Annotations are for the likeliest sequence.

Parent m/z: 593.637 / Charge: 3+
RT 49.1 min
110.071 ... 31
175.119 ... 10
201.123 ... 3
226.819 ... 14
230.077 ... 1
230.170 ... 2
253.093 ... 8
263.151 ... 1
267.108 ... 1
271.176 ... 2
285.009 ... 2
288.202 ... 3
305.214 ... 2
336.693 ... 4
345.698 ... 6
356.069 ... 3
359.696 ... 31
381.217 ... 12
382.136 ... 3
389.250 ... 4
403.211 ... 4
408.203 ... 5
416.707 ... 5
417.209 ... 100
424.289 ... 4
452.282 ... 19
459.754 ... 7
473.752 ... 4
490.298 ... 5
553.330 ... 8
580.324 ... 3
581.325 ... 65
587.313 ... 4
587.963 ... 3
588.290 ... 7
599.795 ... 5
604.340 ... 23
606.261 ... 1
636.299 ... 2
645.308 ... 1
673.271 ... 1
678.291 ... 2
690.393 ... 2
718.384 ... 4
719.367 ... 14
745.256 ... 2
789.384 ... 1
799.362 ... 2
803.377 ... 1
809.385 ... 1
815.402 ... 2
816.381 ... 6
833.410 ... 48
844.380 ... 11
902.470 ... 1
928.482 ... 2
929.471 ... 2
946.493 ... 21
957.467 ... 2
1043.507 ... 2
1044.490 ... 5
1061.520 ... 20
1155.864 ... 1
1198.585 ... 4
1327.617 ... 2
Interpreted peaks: {"y1": 175.119, "y2": 288.202, "y3": 389.250, "y4": 490.298, "y5": 604.340, "y6": 719.367, "y9": 1061.520, "y10": 1198.585, "y10²⁺": 599.795, "y11": 1327.617, "b1": 452.282, "b2": 581.325, "b3": 718.384, "b3²⁺": 359.696, "b4": 833.410, "b4²⁺": 417.209, "b5": 946.493, "b5²⁺": 473.752, "b7²⁺": 588.290, "b8²⁺": 645.308, "y2-NH3": 271.176, "y5-NH3": 587.313, "y7-NH3": 816.381, "y8-NH3": 929.471, "y9-NH3": 1044.490, "b4-H2O": 815.402, "b4-H2O²⁺": 408.203, "b5-H2O": 928.482, "b6-NH3": 1043.507, "b8-H2O²⁺": 636.299, "a1": 424.289, "a2": 553.330, "a3": 690.393, "precursor-NH3³⁺": 587.963, "internal-ND": 230.077, "internal-HD": 253.093, "internal-EH": 267.108, "internal-EHD": 382.136, "immonium H": 110.071, "intact tag": 305.214}
Top candidate: [TMTpro]-FEHDINDNTTIR
Match probability: 99%
Also possible: none found
Matched intensity: 84% | Backbone bonds with an ion: 11 of 11 | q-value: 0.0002 | Neutral mass: 1777.889 Da | Stretches of unproven order: none

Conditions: Peptides were produced with trypsin as the protease. Measured on Orbitrap Fusion Lumos.